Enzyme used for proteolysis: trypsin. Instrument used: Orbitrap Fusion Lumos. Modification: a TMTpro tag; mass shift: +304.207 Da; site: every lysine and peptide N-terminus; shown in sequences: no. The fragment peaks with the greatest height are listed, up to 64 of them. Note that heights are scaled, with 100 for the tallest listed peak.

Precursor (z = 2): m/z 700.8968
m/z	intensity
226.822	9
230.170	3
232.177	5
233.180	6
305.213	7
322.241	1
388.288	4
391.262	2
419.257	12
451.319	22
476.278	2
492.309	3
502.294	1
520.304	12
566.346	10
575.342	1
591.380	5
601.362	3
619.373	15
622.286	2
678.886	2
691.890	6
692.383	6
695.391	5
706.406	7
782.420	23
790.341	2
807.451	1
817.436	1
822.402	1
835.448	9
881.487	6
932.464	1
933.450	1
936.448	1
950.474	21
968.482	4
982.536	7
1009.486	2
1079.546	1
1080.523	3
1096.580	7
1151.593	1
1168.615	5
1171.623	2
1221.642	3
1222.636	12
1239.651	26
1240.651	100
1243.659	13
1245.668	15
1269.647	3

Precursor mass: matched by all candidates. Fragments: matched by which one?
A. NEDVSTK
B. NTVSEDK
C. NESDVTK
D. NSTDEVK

Answer: B, NTVSEDK.

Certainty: 99%
Interpreted peaks: whole tag (305.213), a_1 (391.262), b_1 (419.257), y_1 (451.319), a_2 (492.309), b_2-H2O (502.294), b_2 (520.304), y_2 (566.346), a_3 (591.380), b_3-H2O (601.362), b_3 (619.373), precursor-H2O^2 (691.890), precursor-NH3^2 (692.383), y_3 (695.391), b_4 (706.406), y_4 (782.420), a_5 (807.451), b_5-H2O (817.436), b_5 (835.448), y_5 (881.487), b_6-H2O (932.464), b_6-NH3 (933.450), b_6 (950.474), y_6 (982.536)